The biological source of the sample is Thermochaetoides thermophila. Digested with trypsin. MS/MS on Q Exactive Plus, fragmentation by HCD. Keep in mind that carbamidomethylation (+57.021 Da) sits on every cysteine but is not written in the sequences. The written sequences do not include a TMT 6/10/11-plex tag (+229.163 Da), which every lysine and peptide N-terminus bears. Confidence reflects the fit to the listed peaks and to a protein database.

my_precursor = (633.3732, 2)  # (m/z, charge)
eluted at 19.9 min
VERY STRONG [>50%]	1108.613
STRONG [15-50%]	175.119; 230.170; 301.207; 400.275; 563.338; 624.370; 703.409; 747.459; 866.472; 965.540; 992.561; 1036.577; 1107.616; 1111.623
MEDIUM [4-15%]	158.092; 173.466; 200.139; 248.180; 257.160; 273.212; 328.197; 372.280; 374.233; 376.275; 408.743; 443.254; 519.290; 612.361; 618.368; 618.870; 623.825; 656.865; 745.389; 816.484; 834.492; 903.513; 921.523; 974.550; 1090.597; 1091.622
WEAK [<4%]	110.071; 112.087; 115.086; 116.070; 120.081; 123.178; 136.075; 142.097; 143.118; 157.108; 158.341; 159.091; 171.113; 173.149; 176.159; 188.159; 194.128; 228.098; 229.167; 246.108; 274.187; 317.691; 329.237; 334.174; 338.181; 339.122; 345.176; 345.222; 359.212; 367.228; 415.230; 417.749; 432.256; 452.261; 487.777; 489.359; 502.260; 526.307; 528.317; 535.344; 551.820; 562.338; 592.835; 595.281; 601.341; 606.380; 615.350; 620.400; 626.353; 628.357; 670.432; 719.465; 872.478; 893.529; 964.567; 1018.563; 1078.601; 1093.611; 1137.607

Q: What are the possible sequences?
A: {"AVYAISSAVR": 0.99}

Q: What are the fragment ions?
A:
112.087	Imm-R-NH3
136.075	Imm-Y
143.118	internal-AV-CO
157.108	y1-H2O
158.092	y1-NH3
171.113	internal-AV
175.119	y1
228.098	internal-SSA-H2O
230.170	tag ion
246.108	internal-SSA
257.160	y2-NH3
273.212	a1
274.187	y2
301.207	b1
328.197	y3-NH3
334.174	internal-VYA
345.176	internal-SSAV
345.222	y3
372.280	a2
400.275	b2
415.230	y4-NH3
432.256	y4
502.260	y5-NH3
519.290	y5
535.344	a3
563.338	b3
615.350	y6-NH3
624.370	parent-H2O++
703.409	y7
719.465	a5
747.459	b5
816.484	b6-H2O
834.492	b6
866.472	y8
893.529	a7
903.513	b7-H2O
921.523	b7
964.567	a8
965.540	y9
974.550	b8-H2O
992.561	b8
1091.622	b9

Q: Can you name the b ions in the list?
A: b1, b2, b3, b5, b6, b7, b8 and b9.

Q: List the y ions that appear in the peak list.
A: y1, y2, y3, y4, y5, y7, y8 and y9.

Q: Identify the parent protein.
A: Putative nucleotide exchange factor (CTHT_0062080, G0SE16, Chaetomium thermophilum), residues 186 to 195.